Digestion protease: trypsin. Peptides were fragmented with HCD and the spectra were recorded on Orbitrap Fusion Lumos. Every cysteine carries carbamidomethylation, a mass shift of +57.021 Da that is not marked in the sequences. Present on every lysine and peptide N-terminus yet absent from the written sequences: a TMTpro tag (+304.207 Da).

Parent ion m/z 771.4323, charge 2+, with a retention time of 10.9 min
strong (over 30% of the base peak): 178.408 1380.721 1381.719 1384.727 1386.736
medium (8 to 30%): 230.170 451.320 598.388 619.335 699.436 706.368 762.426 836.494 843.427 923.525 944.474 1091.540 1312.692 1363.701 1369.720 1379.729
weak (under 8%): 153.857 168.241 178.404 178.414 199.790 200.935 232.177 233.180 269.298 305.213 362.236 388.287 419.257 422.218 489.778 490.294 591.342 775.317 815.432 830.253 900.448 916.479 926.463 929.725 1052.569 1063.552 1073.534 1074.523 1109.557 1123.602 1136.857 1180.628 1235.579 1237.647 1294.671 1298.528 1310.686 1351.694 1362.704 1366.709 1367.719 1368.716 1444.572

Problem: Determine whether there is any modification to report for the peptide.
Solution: No.

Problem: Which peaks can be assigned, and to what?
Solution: {"y1 +K": 451.320, "y2 +F": 598.388, "y3 +T": 699.436, "y4 +H": 836.494, "y5 +S": 923.525, "y6 +E": 1052.569, "y7 +A": 1123.602, "y8 +G": 1180.628, "b1 +G": 362.236, "b2 +G": 419.257, "b3 +A": 490.294, "b4 +E": 619.335, "b5 +S": 706.368, "b6 +H": 843.427, "b6++": 422.218, "b7 +T": 944.474, "b8 +F": 1091.540, "b7-H2O": 926.463, "b8-H2O": 1073.534, "a4": 591.342, "a6": 815.432, "a7": 916.479, "a8": 1063.552, "p-H2O++": 762.426, "cleaved tag": 305.213}

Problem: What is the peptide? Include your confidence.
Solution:
  GGAESHTFK [99%]

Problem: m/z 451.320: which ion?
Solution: For m/z 451.320, the assignment is y1: the last residue (K), charge 1+.

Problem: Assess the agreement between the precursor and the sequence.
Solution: Error in ppm: +0.4 (calculated m/z 771.4320).

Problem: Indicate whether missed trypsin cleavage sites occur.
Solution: No.

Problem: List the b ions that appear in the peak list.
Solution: b1, b2, b3, b4, b5, b6, b7 and b8.